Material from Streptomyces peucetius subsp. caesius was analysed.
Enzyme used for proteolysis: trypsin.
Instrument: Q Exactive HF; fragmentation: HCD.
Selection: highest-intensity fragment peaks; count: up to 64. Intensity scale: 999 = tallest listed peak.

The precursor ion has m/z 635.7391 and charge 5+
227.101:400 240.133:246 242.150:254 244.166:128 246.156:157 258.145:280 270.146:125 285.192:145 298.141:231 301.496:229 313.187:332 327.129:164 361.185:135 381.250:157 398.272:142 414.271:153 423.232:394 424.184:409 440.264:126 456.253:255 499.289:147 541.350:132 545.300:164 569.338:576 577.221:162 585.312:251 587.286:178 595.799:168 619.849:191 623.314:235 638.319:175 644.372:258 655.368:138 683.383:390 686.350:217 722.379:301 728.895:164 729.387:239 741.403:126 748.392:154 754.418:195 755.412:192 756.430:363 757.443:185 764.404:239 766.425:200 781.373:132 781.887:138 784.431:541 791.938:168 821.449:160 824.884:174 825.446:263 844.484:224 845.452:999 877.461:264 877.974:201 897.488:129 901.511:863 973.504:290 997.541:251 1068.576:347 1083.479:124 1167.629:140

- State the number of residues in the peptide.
  Its length is 31 residues.

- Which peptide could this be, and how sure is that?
  ARDLINTPPNDLTPEAFAAVATAAGKEHGVK [99%]

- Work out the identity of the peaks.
  440.264 [y4], 754.418 [y7], 825.446 [y8], 997.541 [y10], 1068.576 [y11], 1167.629 [y12], 619.849 [y13²⁺], 655.368 [y14²⁺], 728.895 [y15²⁺], 764.404 [y16²⁺], 877.461 [y18²⁺], 585.312 [y18³⁺], 456.253 [b4], 569.338 [b5], 683.383 [b6], 784.431 [b7], 285.192 [y3-H2O], 423.232 [y4-NH3], 755.412 [y16-H2O²⁺], 766.425 [b7-H2O], 595.799 [b11-NH3²⁺], 756.430 [a7], 242.150 [internal AAV], 298.141 [internal PEA], 313.187 [internal AAVA], 327.129 [internal PND], 361.185 [internal AFAA], 424.184 [internal PPND]

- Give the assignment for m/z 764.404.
  What appears at m/z 764.404 is y16²⁺, namely the last 16 residues (AFAAVATAAGKEHGVK), charge 2+.

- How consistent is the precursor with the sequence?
  Theory gives m/z 635.7367; the error is then +3.8 ppm.

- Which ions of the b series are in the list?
  b4, b5, b6 and b7.

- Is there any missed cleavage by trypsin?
  2 skipped, after R2 and K26.